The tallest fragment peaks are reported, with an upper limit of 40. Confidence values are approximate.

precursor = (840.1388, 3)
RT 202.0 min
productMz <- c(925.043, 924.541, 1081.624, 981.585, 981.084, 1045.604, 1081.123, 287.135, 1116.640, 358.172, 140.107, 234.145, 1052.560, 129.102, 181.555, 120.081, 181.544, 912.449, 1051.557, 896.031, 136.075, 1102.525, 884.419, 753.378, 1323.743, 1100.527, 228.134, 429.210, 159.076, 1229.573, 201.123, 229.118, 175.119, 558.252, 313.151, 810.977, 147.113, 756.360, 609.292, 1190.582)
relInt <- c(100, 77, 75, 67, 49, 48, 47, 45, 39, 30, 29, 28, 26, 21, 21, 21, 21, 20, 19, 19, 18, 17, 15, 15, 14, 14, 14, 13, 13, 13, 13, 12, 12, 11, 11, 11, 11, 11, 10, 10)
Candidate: TGQAAELGGLLK[+56.0262]YVRPFLNSISK (prob. 0.80)
Labelled peaks: 147.113 is y1 | 234.145 is y2 | 1323.743 is y11 | 810.977 is y13^2 | 896.031 is y15^2 | 924.541 is y16^2 | 981.084 is y17^2 | 1045.604 is y18^2 | 1081.123 is y19^2 | 1116.640 is y20^2 | 159.076 is b2 | 287.135 is b3 | 358.172 is b4 | 429.210 is b5 | 558.252 is b6 | 129.102 is y1-H2O | 201.123 is int SI | 228.134 is int LN | 120.081 is imm F | 136.075 is imm Y | 925.043 is y16^2 isotope | 981.585 is y17^2 isotope | 1081.624 is y19^2 isotope

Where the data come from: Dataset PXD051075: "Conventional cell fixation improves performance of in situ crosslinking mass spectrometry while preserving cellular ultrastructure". Species listed for the study: Escherichia coli and Homo sapiens. Protein cleavage by trypsin. MS2 spectra: HCD, acquired on Orbitrap Eclipse.